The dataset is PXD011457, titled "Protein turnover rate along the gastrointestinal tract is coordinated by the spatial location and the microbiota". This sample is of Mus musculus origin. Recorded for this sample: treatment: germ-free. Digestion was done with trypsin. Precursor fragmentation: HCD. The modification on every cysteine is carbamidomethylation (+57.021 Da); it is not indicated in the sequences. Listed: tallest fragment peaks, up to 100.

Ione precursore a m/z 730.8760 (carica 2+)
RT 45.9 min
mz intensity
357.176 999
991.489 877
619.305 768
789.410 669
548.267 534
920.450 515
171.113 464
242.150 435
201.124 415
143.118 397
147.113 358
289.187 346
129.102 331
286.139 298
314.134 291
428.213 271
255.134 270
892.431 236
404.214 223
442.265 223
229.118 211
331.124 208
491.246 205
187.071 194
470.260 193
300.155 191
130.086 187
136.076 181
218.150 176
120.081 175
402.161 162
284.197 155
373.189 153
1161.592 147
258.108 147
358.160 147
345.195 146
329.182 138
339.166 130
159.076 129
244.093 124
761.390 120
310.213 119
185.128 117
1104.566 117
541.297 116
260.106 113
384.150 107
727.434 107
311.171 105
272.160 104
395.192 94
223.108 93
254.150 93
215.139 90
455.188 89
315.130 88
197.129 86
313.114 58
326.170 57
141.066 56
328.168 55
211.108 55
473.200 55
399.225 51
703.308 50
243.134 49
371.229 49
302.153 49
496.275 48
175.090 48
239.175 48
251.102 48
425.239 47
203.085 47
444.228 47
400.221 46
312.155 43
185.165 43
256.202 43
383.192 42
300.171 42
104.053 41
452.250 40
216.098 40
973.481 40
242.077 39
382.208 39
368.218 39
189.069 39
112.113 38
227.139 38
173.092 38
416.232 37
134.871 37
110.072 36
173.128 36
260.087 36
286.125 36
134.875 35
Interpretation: ADIGIAMGIAGSDAAK, probability 99%
Mods: none; Calculated mass: 1459.7341 Da; Mass error: +2.3 ppm; Cleavages seen: 13 of 15; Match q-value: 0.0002; Protein: Potassium-transporting ATPase alpha chain 2 (Atp12a, Q9Z1W8); Position in protein: 739-754; Measured neutral mass: 1459.737 Da; Residues whose order the peaks leave open: A1-D2, G8-I9
Assignments: 147.113 is y1; 218.150 is y2; 289.187 is y3; 404.214 is y4; 491.246 is y5; 548.267 is y6; 619.305 is y7; 789.410 is y9; 920.450 is y10; 991.489 is y11; 1104.566 is y12; 1161.592 is y13; 187.071 is b2; 300.155 is b3; 357.176 is b4; 470.260 is b5; 541.297 is b6; 129.102 is y1-H2O; 130.086 is y1-NH3; 201.124 is y2-NH3; 973.481 is y11-H2O; 339.166 is b4-H2O; 452.250 is b5-H2O; 159.076 is a2; 272.160 is a3; 329.182 is a4; 442.265 is a5; 143.118 is int(IG-CO); 171.113 is int(IG); 175.090 is int(AM-CO); 185.128 is int(IA); 189.069 is int(MG); 203.085 is int(AM); 216.098 is int(AGS); 229.118 is int(DI); 242.077 is int(GSD-H2O); 242.150 is int(GIA); 258.108 is int(DAA); 260.087 is int(GSD); 260.106 is int(AMG); 284.197 is int(IGI); 286.139 is int(DIG); 302.153 is int(MGI); 331.124 is int(AGSD); 373.189 is int(GIAM); 399.225 is int(DIGI); 104.053 is M immonium